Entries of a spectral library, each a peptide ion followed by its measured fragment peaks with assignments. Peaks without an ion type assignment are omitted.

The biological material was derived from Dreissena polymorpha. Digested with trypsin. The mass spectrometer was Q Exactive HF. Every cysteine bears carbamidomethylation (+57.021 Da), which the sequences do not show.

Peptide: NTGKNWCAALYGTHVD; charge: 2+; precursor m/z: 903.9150
136.075(0.130) [imm. Y]
186.124(0.852) [int(GK)]
188.103(0.348) [a2]
199.072(0.085) [b2-NH3]
209.140(0.128) [int(HV-CO)]
211.119(0.089) [int(TH-CO)]
216.098(0.728) [b2]
237.134(0.447) [int(HV)]
239.113(0.138) [int(TH)]
273.116(0.086) [b3]
296.135(0.346) [int(GTH)]
370.172(1.000) [y3]
384.189(0.136) [b4-NH3]
395.206(0.121) [int(GTHV)]
401.213(0.138) [b4]
459.196(0.126) [int(YGTH)]
471.218(0.262) [y4]
497.247(0.097) [b5-H2O]
498.232(0.263) [b5-NH3]
515.259(0.248) [b5]
528.240(0.630) [y5]
684.312(0.154) [b6-NH3]
691.305(0.597) [y6]
701.342(0.148) [b6]
779.347(0.116) [b14-NH3(2+)]
787.861(0.129) [b14(2+)]
796.378(0.138) [y14(2+)]
804.384(0.365) [y7]
875.420(0.398) [y8]
946.466(0.459) [y9]
1099.499(0.115) [b10-NH3]
1106.487(0.574) [y10]
1292.587(0.479) [y11]
1406.619(0.377) [y12]
1420.625(0.145) [b13-NH3]
P(correct): 99%